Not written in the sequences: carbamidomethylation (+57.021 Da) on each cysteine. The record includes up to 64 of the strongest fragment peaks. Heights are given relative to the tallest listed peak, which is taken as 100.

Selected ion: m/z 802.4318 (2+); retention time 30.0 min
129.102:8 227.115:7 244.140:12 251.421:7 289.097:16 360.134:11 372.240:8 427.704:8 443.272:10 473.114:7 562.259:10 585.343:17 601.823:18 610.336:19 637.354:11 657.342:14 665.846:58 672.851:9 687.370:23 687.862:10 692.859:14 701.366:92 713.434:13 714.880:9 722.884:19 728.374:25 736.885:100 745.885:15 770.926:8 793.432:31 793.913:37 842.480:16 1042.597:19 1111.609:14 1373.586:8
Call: SRKAAAKESLCQAAL, probability 0.99
Elemental formula: C66H118N22O22S | Theoretical neutral mass: 1602.8512 Da | Precursor error: -1.3 ppm | Cleavages seen: 11 of 14 | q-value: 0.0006 | Protein match: Methylcrotonoyl-CoA carboxylase subunit alpha, mitochondrial (MCCC1, Q96RQ3) | Position in protein: 499-513 | Organism: Homo sapiens | Observed mass: 1602.849 Da
Assignments:
mz,ion
227.115,b2-NH3
244.140,b2
289.097,internal CQ
360.134,internal CQA
372.240,b3
443.272,b4
562.259,y5
585.343,b6
601.823,b11²⁺
657.342,b12-NH3²⁺
665.846,b12²⁺
692.859,b13-NH3²⁺
701.366,b13²⁺
713.434,b7
728.374,b14-NH3²⁺
736.885,b14²⁺
793.432,precursor-H2O²⁺
793.913,precursor-NH3²⁺
842.480,b8
1042.597,b10

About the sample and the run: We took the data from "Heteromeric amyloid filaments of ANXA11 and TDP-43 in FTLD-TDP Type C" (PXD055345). Species of origin: Homo sapiens. Conditions of this sample: material: prefrontal cortex, sarkosyl-insoluble filament extract; clinical group: FTLD-TDP type C; extract: sarkosyl-insoluble, chymotrypsin digest; fraction: 4. Proteins were proteolysed with chymotrypsin. The instrument in this experiment was Q Exactive Plus; ions were fragmented by HCD.